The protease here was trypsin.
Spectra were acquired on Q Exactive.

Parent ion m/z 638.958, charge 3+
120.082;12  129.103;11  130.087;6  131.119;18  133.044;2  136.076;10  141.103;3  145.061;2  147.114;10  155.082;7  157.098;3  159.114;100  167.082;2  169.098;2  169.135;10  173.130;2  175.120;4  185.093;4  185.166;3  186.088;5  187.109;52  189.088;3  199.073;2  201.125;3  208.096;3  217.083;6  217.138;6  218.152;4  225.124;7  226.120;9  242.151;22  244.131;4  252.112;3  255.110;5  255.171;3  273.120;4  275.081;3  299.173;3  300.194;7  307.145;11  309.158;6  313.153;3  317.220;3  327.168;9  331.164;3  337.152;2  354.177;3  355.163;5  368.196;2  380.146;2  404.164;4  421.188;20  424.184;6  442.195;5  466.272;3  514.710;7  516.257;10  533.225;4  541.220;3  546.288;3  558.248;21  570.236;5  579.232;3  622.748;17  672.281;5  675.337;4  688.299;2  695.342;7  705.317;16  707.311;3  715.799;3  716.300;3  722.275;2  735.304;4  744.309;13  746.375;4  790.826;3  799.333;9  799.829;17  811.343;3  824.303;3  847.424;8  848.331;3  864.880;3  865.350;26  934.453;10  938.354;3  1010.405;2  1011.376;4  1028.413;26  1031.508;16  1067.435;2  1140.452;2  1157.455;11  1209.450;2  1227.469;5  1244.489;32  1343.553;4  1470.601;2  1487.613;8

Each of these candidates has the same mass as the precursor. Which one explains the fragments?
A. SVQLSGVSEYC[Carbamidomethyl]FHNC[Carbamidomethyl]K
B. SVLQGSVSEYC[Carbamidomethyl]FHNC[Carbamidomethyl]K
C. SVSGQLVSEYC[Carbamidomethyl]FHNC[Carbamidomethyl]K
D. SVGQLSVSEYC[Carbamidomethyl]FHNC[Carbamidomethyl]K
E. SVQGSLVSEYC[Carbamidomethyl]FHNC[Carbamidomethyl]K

Option: B; peptide: SVLQGSVSEYC[Carbamidomethyl]FHNC[Carbamidomethyl]K.

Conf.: 99%
Ions assigned: Imm-F = 120.08, y1-H2O = 129.10, y1-NH3 = 130.09, Imm-C(cam) = 133.04, Imm-Y = 136.08, internal-GS = 145.06, y1 = 147.11, a2 = 159.11, b2-H2O = 169.10, internal-QG = 186.09, b2 = 187.11, internal-SE-CO = 189.09, internal-SE-H2O = 199.07, internal-SE = 217.08, internal-GSV-H2O = 226.12, internal-LQ = 242.15, internal-GSV = 244.13, internal-HN = 252.11, internal-QGS-H2O = 255.11, internal-QGS = 273.12, internal-NC[Carbamidomethyl] = 275.08, internal-LQG = 299.17, b3 = 300.19, y2 = 307.15, internal-GSVS = 331.16, internal-SEY = 380.15, y3-NH3 = 404.16, y3 = 421.19, y7++ = 514.71, y4-NH3 = 541.22, y4 = 558.25, y8++ = 579.23, y9++ = 622.75, y10++ = 672.28, y5 = 705.32, y11++ = 715.80, y11++ isotope = 716.30, y12-H2O++ = 735.30, y12++ = 744.31, y13-H2O++ = 799.33, y13-NH3++ = 799.83, y14++ = 864.88, y6 = 865.35, y7 = 1028.41, y8 = 1157.46, y9-NH3 = 1227.47, y9 = 1244.49, y10 = 1343.55, y12 = 1487.61